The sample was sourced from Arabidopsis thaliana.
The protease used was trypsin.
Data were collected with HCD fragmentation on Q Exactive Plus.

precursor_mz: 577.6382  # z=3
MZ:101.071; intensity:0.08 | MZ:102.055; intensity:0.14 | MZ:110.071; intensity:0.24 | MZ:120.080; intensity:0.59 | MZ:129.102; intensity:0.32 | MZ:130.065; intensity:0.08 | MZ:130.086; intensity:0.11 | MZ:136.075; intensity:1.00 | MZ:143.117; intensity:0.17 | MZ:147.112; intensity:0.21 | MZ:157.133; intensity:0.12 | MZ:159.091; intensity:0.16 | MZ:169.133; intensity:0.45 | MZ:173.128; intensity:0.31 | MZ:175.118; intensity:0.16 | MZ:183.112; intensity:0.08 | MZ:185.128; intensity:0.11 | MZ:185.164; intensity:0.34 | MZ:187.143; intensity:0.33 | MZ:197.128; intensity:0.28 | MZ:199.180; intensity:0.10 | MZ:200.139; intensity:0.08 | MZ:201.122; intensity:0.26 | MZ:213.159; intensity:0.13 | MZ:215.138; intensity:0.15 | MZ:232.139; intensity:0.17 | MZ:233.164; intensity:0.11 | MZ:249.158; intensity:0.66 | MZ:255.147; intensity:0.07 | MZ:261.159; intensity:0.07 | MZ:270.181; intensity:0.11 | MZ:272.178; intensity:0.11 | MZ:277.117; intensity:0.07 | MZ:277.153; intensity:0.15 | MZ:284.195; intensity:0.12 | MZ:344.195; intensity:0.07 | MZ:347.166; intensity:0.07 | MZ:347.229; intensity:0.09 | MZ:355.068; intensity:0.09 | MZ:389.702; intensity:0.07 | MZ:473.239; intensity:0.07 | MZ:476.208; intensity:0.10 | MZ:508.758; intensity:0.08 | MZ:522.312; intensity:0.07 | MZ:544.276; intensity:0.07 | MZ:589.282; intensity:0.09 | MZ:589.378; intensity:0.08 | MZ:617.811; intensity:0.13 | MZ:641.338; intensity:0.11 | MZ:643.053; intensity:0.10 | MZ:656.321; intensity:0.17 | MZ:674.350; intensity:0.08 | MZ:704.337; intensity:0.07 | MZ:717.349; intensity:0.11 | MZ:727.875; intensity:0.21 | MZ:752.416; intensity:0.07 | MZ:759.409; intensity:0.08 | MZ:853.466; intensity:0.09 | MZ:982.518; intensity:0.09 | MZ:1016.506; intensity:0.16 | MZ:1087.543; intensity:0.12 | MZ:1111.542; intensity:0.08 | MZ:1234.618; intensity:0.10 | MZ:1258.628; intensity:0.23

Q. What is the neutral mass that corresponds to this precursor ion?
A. It comes to 1729.893 Da, via (m/z − 1.00728) × 3.

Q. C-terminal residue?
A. Residue: lysine (K).

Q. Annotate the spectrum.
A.
136.075,imm. Y
249.158,a2
120.080,imm. F
129.102,y1-H2O
1258.628,y9
147.112,y1
727.875,y11++
277.153,b2
102.055,imm. E
130.086,y1-NH3
853.466,y6
347.229,y3
982.518,y7
589.378,y4
1111.542,y8
752.416,y5
344.195,int. PVF
473.239,int. PVFE

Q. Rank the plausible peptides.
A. YLPVFEETYK[GG]SLK (0.99)